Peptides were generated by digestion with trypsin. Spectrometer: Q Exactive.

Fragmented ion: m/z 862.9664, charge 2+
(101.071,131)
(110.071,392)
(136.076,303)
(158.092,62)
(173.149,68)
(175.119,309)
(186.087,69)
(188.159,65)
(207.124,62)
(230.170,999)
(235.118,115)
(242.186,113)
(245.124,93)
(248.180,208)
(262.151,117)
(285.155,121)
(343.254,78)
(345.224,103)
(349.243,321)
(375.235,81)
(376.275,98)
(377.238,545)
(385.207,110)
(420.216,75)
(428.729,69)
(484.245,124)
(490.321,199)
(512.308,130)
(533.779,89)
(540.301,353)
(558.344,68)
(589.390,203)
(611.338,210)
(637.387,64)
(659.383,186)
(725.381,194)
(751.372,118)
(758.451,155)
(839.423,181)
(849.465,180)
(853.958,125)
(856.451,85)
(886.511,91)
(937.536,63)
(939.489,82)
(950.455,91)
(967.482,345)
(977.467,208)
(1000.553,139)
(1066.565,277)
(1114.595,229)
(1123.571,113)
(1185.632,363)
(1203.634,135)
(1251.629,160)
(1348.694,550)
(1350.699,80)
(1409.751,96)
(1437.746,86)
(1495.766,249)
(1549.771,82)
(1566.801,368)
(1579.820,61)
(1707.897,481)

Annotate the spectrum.
y(1) +R (175.119); y(2) +S (262.151); y(3) +I (375.235); y(6) +GQV (659.383); y(7) +V (758.451); y(8) +Q (886.511); y(9) +N (1000.553); y(10) +N (1114.595); y(11) +A (1185.632); y(12) +Y (1348.694); b(1) +[TMT6plex]-F (377.238); b(2) +Y (540.301); b(3) +A (611.338); b(4) +N (725.381); b(5) +N (839.423); b(6) +Q (967.482); b(8) +VG (1123.571); b(9) +Q (1251.629); b(10) +V (1350.699); y(1)-NH3 (158.092); y(2)-NH3 (245.124); b(6)-NH3 (950.455); a(1) (349.243); a(2) (512.308); a(6) (939.489); precursor-H2O++ (853.958); int(AN) (186.087); int(QVG) (285.155); Imm-Q (101.071); Imm-Y (136.076); whole tag (230.170)

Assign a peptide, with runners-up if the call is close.
[TMT6plex]-FYANNQVGQVISR - 0.99

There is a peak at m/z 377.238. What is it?
That peak, m/z 377.238, is b(1): the first residue (F), charge 1+.